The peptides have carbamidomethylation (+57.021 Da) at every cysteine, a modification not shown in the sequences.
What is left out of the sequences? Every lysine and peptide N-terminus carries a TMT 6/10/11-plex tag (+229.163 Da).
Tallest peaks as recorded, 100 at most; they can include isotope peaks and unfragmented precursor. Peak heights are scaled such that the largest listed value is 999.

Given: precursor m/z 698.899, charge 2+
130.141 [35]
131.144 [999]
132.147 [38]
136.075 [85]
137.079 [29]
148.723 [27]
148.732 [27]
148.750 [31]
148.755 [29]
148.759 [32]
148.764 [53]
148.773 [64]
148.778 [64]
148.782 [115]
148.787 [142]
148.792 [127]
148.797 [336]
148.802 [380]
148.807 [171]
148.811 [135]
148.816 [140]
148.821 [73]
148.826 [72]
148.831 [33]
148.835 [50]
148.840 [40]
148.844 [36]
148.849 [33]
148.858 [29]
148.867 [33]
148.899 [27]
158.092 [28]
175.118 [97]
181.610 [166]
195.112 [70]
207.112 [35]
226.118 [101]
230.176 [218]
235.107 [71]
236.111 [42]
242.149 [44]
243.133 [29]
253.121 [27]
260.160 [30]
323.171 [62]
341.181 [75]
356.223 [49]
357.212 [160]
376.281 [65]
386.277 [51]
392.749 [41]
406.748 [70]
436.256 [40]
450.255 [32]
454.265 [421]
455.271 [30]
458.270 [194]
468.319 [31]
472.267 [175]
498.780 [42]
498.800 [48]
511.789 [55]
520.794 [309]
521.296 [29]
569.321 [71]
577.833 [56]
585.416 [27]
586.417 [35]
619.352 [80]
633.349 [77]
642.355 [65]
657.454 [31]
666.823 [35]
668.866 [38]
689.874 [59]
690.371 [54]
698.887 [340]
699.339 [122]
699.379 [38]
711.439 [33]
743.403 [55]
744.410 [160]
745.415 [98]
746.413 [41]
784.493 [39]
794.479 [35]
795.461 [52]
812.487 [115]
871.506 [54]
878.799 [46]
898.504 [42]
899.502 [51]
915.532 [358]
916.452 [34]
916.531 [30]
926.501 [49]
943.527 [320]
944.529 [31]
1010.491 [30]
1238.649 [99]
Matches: {"RVPETMPPQL": 0.99}
Modifications: only the fixed ones
Chemical formula: C59[13C]4H106N15[15N]O17S
Monoisotopic mass: 1395.7747 Da
Intensity explained: 41%
Cleavage: one end was not made by the enzyme
Assignments: 130.141 -> reporter ion, 131.144 -> reporter ion, 132.147 -> reporter ion+i, 242.149 -> y2-H2O, 243.133 -> y2-NH3, 260.160 -> y2, 323.171 -> internal PPQ, 357.212 -> y3, 386.277 -> b1, 406.748 -> b5^2, 436.256 -> y4-H2O, 454.265 -> y4, 455.271 -> y4+i, 468.319 -> b2-NH3, 472.267 -> b6^2, 511.789 -> b7-H2O^2, 520.794 -> b7^2, 521.296 -> b7^2+i, 569.321 -> b8^2, 633.349 -> b9^2, 711.439 -> b4, 784.493 -> a5, 794.479 -> b5-H2O, 795.461 -> b5-NH3, 812.487 -> b5, 915.532 -> a6, 916.531 -> a6+i, 926.501 -> b6-NH3, 943.527 -> b6, 944.529 -> b6+i

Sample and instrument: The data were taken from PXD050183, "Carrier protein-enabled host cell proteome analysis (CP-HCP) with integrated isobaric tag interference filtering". Source organism: Escherichia coli. Sample details: strain: DH5-alpha; material: cell lysate digest; medium: LB broth. Digestion enzyme: trypsin. Which instrument and fragmentation? Orbitrap Fusion and HCD.